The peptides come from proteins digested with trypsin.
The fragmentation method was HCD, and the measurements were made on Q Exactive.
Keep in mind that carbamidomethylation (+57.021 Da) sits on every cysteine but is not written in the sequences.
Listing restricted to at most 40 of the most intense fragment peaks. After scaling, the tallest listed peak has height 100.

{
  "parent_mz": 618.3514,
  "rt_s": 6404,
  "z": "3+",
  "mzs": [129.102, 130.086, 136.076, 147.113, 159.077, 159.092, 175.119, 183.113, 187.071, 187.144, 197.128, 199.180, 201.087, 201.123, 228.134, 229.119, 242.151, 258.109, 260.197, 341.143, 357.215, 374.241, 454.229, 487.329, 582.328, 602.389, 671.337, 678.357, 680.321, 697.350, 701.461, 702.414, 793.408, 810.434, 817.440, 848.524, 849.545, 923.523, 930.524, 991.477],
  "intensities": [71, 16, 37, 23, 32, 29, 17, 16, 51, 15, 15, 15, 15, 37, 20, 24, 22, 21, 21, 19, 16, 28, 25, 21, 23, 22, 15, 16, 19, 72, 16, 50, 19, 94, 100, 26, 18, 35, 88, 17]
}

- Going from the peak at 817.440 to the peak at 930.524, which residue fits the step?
  A difference of 113.084 is observed; it matches leucine or isoleucine (L/I), residue mass 113.084.

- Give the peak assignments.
  147.113 = y1 +K | 260.197 = y2 +I | 374.241 = y3 +N | 487.329 = y4 +L | 702.414 = y6 +SQ | 817.440 = y7 +D | 930.524 = y8 +L | 229.119 = b2 +DL | 357.215 = b3 +K | 697.350 = b6 +PEN | 810.434 = b7 +L | 923.523 = b8 +L | 129.102 = y1-H2O | 130.086 = y1-NH3 | 680.321 = b6-NH3 | 793.408 = b7-NH3 | 201.123 = a2 | 228.134 = internal NL | 242.151 = internal QL | 341.143 = internal PEN | 454.229 = internal PENL

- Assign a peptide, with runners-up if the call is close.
  * DLKPENLLLDSQLNIK (confident, 99%)

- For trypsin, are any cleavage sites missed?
  Zero missed sites.

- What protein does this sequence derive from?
  non-specific serine/threonine protein kinase (NEMVEDRAFT_v1g171208, A7SJE6), residues 143 to 158.